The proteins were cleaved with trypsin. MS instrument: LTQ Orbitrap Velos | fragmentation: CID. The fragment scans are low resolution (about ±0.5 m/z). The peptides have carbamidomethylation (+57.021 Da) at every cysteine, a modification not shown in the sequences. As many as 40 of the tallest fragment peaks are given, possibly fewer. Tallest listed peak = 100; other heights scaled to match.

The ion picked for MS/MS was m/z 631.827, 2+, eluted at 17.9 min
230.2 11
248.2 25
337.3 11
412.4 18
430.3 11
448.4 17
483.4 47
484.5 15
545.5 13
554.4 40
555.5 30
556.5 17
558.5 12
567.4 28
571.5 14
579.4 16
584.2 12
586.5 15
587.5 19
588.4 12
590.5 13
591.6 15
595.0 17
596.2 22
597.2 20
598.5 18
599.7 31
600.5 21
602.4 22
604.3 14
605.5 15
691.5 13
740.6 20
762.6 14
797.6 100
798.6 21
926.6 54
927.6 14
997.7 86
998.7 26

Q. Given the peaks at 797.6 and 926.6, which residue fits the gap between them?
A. Measured gap 129.0 versus residue mass 129.0: a match to glutamate (E).

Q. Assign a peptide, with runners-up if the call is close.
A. EK(+8.01)AEGDAAALNR(+10.01)
Match confidence: 99%

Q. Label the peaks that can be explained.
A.
248.2  b2-H2O+
337.3  b3+
412.4  y3+
448.4  b4-H2O+
483.4  y4+
484.5  y4+ M+1
554.4  y5+
567.4  y11++
691.5  b7-H2O+
740.6  y7+
797.6  y8+
798.6  y8+ M+1
926.6  y9+
927.6  y9+ M+1
997.7  y10+
998.7  y10+ M+1

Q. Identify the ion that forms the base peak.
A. The identity of the m/z 797.6 peak is y8+: the last 8 residues (GDAAALNR), charge 1+.

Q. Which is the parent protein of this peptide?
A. Tropomyosin alpha-4 chain (Tpm4, Q6IRU2), residues 43 to 54.

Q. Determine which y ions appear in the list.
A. y3, y4, y5, y7, y8, y9, y10 and y11.